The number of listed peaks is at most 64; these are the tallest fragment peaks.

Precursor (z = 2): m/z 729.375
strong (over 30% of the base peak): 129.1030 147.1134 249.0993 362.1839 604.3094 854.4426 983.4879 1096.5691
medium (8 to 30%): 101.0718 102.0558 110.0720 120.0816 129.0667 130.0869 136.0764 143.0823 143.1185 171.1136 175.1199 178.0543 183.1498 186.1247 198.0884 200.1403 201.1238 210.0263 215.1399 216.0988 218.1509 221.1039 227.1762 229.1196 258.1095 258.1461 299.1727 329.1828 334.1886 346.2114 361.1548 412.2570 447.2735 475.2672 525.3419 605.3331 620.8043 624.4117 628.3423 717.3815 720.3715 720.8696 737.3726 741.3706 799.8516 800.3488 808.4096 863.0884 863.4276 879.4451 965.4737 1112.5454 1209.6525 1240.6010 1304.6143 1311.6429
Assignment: [Gln->pyro-Glu]-QHLLEHLEEQAK, confident
PTMs: cyclisation to pyroglutamate on the N-terminus; Calculated monoisotopic mass: 1456.7310 Da; Share of listed intensity explained: 60%; Bond coverage: 8 of 11; Residues whose order the peaks leave open: Q1-H2, L7-E9
Peak assignments:
101.0718: immonium Q
102.0558: immonium E
110.0720: immonium H
129.1030: y1-H2O
130.0869: y1-NH3
147.1134: y1
200.1403: y2-H2O
201.1238: y2-NH3
218.1509: y2
221.1039: a2
227.1762: LL internal
249.0993: b2
258.1095: EQ internal
329.1828: y3-NH3
334.1886: a3
346.2114: y3
362.1839: b3
447.2735: a4
475.2672: b4
604.3094: b5
605.3331: y10++
620.8043: b10++
717.3815: y6
720.3715: precursor-H2O++
720.8696: precursor-NH3++
741.3706: b6
1096.5691: y9
1112.5454: b9
1209.6525: y10
1240.6010: b10
1311.6429: b11

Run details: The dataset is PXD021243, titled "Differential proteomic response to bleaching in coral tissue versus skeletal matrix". Sample conditions: organism: Montipora capitata; material: skeletal matrix; treatment: non-bleached. Protease: trypsin. The peptide ions were fragmented by HCD; the mass spectrometer was Q Exactive.